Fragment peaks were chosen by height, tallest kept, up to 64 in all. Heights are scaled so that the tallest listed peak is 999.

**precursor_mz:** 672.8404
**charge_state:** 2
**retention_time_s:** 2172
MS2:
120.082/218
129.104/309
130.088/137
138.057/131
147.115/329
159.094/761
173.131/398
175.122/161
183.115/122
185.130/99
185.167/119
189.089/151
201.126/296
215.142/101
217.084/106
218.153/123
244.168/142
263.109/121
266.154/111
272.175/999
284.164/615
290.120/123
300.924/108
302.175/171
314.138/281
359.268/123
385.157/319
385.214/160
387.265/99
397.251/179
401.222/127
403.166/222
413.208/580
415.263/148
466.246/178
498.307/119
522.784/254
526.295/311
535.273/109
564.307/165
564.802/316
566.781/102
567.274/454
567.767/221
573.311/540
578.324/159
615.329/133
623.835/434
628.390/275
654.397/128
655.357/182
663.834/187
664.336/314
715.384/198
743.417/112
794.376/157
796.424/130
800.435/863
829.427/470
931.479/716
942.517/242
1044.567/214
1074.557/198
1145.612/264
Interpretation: DTWLNHTTGTAK
Assignment confidence: very strong, 99%
Modifications: none
Chemical formula: C58H89N17O20
Theoretical neutral mass: 1343.6470 Da
Precursor error: +14.3 ppm
Matched intensity: 31%
Backbone bonds with an ion: 8 of 11
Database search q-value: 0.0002
Measured neutral mass: 1343.666 Da
Stretches of unproven order: T7-T10
Ion assignments:
* 129.104 = y_1-H2O
* 130.088 = y_1-NH3
* 147.115 = y_1
* 159.094 = immonium W
* 189.089 = a_2
* 201.126 = y_2-NH3
* 217.084 = b_2
* 218.153 = y_2
* 302.175 = y_3-NH3
* 385.157 = b_3-H2O
* 403.166 = b_3
* 466.246 = internal-LNHT
* 564.802 = y_10^2
* 578.324 = y_6
* 615.329 = y_11^2
* 663.834 = prec-H2O^2
* 664.336 = prec-NH3^2
* 715.384 = y_7
* 829.427 = y_8
* 942.517 = y_9
Apparently also in the isolation window: VTTLMGDKVEPR [z=2] - y_1 175.122, y_2 272.175, y_3 401.222, b_4 415.263, y_5 628.390, y_6 743.417, y_7 800.435, y_8 931.479, y_9 1044.567, y_10 1145.612

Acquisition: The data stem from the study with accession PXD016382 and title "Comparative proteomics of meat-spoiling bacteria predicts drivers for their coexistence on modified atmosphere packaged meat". Sample details: material: bacterial cells; medium: meat simulation medium; time: exponential growth phase. Proteins were cut into peptides with trypsin. Spectra were recorded on Q Exactive HF-X using HCD fragmentation.